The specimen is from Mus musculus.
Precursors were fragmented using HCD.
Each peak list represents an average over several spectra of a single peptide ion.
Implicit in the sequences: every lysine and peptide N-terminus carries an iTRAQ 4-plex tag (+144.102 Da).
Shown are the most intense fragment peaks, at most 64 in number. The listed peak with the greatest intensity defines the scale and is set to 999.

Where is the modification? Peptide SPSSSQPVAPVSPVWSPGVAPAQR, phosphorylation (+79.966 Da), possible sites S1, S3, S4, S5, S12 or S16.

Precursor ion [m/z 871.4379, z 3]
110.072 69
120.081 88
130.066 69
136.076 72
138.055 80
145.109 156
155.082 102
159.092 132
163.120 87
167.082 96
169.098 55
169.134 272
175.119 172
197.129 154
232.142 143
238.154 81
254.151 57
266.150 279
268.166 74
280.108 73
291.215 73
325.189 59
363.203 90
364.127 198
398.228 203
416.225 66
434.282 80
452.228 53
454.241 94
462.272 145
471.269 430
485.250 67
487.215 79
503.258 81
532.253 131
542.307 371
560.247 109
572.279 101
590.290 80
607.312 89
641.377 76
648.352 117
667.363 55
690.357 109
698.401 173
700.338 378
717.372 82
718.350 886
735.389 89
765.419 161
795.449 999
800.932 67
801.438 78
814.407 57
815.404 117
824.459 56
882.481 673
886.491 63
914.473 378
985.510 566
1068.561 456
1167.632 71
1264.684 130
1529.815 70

The position is S12, as in SPSSSQPVAPVS(+79.97)PVWSPGVAPAQR. y9 at 882.481, y10 at 1068.561 and y12 at 1264.684 can be explained by S12 but not by S16. The signal assigned to b6 at 718.350, b8 at 914.473 and b9 at 985.510 is compatible with S12 and not with S5. The site that agrees with b6 at 718.350, b8 at 914.473 and b9 at 985.510 is S12 and not S4.

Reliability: firm, 99%
Fragment ions: 175.119: y1, 471.269: y4, 542.307: y5, 641.377: y6, 698.401: y7, 795.449: y8, 398.228: y8++, 882.481: y9, 1068.561: y10, 1167.632: y11, 1264.684: y12, 814.407: y15++, 232.142: b1, 416.225: b3, 503.258: b4, 590.290: b5, 718.350: b6, 815.404: b7, 914.473: b8, 985.510: b9, 454.241: y4-NH3, 667.363: y13-H3PO4++, 1529.815: y15-H3PO4, 765.419: y15-H3PO4++, 800.932: y16-H3PO4++, 485.250: b4-H2O, 572.279: b5-H2O, 700.338: b6-H2O, 690.357: a6, 155.082: internal PG, 169.098: internal AP, 169.134: internal PV-CO, 197.129: internal PV, 254.151: internal PGV, 268.166: internal PVA, 325.189: internal QPV, 364.127: internal PVS(+79.97), 487.215: internal PSSSQ, 560.247: internal PVS(+79.97)PV, 159.092: W immonium, 145.109: intact tag, 801.438: y16-H3PO4++ isotope